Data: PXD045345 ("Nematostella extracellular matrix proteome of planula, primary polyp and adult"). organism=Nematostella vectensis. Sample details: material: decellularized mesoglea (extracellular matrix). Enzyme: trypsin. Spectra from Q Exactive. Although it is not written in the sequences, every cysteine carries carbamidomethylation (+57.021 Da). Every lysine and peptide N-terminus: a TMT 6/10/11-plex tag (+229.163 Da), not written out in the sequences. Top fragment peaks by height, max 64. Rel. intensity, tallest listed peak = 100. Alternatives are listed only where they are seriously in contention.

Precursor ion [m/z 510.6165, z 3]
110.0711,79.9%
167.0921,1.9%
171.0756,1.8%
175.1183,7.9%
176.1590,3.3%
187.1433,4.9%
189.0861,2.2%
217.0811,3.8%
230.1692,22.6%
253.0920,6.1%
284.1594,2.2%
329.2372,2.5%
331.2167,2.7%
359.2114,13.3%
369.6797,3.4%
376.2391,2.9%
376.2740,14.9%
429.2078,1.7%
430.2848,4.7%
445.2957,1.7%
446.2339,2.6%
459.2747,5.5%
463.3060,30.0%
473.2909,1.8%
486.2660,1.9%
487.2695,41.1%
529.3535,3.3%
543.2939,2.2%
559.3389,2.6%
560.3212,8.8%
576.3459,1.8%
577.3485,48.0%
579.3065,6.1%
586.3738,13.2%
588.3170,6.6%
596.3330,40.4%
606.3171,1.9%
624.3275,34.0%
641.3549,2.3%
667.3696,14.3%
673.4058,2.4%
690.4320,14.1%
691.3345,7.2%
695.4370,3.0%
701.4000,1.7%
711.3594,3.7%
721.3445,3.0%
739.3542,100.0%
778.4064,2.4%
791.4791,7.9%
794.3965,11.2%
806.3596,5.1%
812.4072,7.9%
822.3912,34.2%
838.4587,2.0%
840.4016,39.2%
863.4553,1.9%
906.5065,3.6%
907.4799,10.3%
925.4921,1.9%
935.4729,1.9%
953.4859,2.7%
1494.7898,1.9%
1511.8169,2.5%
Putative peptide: EQHDTLNSK
Estimated probability: 99%
Theoretical neutral mass: 1528.8251 Da | Precursor mass error: +1.7 ppm | Intensity explained: 80% | Bonds covered: 8 of 8 | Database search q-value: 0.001 | Organism: Nematostella vectensis | Observed mass: 1528.828 Da | Order not shown by the fragments: none
Peak identities: 110.07 -> H immonium, 189.09 -> internal DT-CO, 217.08 -> internal DT, 230.17 -> tag ion, 253.09 -> internal HD, 331.22 -> a1+, 359.21 -> b1+, 376.27 -> y1+, 445.30 -> y2-H2O+, 459.27 -> a2+, 463.31 -> y2+, 487.27 -> b2+, 559.34 -> y3-H2O+, 560.32 -> y3-NH3+, 577.35 -> y3+, 596.33 -> a3+, 606.32 -> b3-H2O+, 624.33 -> b3+, 673.41 -> y4-NH3+, 690.43 -> y4+, 711.36 -> a4+, 721.34 -> b4-H2O+, 739.35 -> b4+, 791.48 -> y5+, 812.41 -> a5+, 822.39 -> b5-H2O+, 840.40 -> b5+, 906.51 -> y6+, 925.49 -> a6+, 935.47 -> b6-H2O+, 953.49 -> b6+